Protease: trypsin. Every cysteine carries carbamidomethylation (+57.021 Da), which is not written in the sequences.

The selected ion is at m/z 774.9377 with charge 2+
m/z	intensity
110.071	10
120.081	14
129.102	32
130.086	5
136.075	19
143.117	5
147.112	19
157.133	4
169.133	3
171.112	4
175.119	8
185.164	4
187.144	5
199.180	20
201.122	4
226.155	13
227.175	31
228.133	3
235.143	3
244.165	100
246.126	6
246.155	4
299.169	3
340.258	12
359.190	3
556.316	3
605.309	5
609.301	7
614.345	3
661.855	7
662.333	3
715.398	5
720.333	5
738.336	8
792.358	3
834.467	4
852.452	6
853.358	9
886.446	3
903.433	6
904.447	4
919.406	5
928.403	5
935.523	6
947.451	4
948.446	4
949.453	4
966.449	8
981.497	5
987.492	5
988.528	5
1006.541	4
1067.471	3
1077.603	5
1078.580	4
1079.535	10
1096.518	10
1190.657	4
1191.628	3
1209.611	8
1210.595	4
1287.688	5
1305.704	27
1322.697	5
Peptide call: LLLLDEHTAALDPK
Confidence: 0.99
Modifications: none
Precursor mass error: +3.2 ppm
Backbone bonds with an ion: 12 of 13
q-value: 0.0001
Precursor neutral mass: 1547.861 Da
Stretches of unproven order: none
Interpreted peaks: 147.112 = y1 +K; 244.165 = y2 +P; 359.190 = y3 +D; 614.345 = y6 +AAL; 715.398 = y7 +T; 852.452 = y8 +H; 981.497 = y9 +E; 1096.518 = y10 +D; 1209.611 = y11 +L; 605.309 = y11 2+; 1322.697 = y12 +L; 661.855 = y12 2+; 227.175 = b2 +LL; 340.258 = b3 +L; 834.467 = b7; 935.523 = b8 +T; 1006.541 = b9 +A; 1077.603 = b10 +A; 1190.657 = b11 +L; 1305.704 = b12 +D; 129.102 = y1-H2O; 130.086 = y1-NH3; 226.155 = y2-H2O; 988.528 = b9-H2O; 1287.688 = b12-H2O; 199.180 = a2; 110.071 = immonium H